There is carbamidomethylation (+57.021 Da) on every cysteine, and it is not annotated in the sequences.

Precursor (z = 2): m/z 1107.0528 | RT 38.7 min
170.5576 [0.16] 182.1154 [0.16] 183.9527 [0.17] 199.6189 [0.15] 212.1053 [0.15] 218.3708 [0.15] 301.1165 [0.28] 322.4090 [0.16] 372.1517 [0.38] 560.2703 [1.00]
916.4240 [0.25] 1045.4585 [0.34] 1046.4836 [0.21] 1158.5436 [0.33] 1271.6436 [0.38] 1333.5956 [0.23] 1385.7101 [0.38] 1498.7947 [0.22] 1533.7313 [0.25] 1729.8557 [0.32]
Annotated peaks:
m/z 560.2703: y5
m/z 916.4240: y8
m/z 1045.4585: y9
m/z 1158.5436: y10
m/z 1271.6436: y11
m/z 301.1165: b3
m/z 372.1517: b4
Sequences that fit:
  GENAICAILLLENNQPSNDK: 90%
PTMs: only the fixed ones
Chemical formula: C92H153N27O34S
Theoretical neutral mass: 2212.0794 Da
Intensity explained: 52%
Bond coverage: 7 of 19
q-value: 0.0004
Stretches of unproven order: G1-N3, I5-L9, N13-Q15, P16-K20

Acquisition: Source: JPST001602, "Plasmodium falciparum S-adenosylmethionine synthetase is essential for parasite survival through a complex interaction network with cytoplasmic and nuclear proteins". Sample details: organism: Plasmodium falciparum; strain: NF54; extract: streptavidin pull-down of biotinylated proteins; method: nanoLC-MS/MS Orbitrap Exploris 480 DDA positive mode. Proteins were cut into peptides with trypsin. Ion dissociation was performed by HCD.